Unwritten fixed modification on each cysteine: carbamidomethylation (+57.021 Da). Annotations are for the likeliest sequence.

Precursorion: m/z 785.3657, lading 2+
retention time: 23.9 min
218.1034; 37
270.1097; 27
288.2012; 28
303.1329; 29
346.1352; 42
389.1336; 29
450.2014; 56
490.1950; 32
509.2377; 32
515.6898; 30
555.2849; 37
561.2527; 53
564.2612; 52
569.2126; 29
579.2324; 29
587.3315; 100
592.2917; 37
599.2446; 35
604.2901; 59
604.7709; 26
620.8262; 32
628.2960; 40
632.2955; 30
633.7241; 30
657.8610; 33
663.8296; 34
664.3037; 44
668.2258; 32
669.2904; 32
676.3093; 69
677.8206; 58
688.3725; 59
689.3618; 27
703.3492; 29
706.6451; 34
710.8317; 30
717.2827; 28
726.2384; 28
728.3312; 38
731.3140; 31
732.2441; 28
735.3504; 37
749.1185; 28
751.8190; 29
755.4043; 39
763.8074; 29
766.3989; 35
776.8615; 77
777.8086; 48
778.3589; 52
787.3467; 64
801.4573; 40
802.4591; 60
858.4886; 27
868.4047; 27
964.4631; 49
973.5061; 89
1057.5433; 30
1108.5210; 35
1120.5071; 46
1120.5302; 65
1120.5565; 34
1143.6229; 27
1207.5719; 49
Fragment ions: 288.2012 = y2 +IR; 587.3315 = y5 +GNQ; 688.3725 = y6 +T; 801.4573 = y7 +L; 858.4886 = y8 +G; 973.5061 = y9 +N[+0.9840]; 1120.5302 = y10 +M[+15.9949]; 1207.5719 = y11 +S; 604.2901 = y11^2+; 677.8206 = y12^2+ +F; 450.2014 = b4; 346.1352 = b3-17; 579.2324 = b5-18; 776.8615 = parent-17^2+
Best candidate: TNFSM[+15.9949]N[+0.9840]GLTGNQIR
Conf.: 98%
PTMs: oxidation on M5 and deamidation on N6
Monoisotopic mass: 1568.7253 Da
Mass error: -5.4 ppm
Explained intensity: 30%
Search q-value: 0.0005
Observed mass: 1568.717 Da

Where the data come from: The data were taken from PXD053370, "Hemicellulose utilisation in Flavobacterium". The sample was taken from Flavobacterium sp. F52. Protease used: trypsin. Instrument of acquisition: Orbitrap Fusion.